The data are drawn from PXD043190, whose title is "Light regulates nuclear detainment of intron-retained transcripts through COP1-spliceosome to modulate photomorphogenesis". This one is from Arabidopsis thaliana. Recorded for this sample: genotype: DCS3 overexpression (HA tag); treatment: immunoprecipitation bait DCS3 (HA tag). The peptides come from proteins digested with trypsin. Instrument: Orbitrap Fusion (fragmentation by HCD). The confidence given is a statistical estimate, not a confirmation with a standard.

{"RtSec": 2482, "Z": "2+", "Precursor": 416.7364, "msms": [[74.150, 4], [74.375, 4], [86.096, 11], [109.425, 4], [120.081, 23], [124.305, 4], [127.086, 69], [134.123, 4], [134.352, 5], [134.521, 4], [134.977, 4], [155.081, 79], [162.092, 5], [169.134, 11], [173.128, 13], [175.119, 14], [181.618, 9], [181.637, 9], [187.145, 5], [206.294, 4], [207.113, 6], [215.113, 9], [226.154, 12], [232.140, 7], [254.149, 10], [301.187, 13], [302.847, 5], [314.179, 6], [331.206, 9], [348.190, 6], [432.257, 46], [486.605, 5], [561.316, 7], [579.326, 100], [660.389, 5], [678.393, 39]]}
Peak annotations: 175.119 is y1, 232.140 is y2, 331.206 is y3, 432.257 is y4, 579.326 is y5, 678.393 is y6, 155.081 is b2, 254.149 is b3, 215.113 is y2-17, 314.179 is y3-17, 561.316 is y5-18, 660.389 is y6-18, 127.086 is a2, 226.154 is a3, 348.190 is int(VFT), 120.081 is immonium F
Suggested sequence: GPVFTVGR, secure
PTMs: none | Molecular formula: C38H61N11O10 | Theoretical neutral mass: 831.4603 Da | Share of listed intensity explained: 77% | Cleavages seen: 6 of 7 | Precursor neutral mass: 831.458 Da | Order not fixed by the main ion series: G1-P2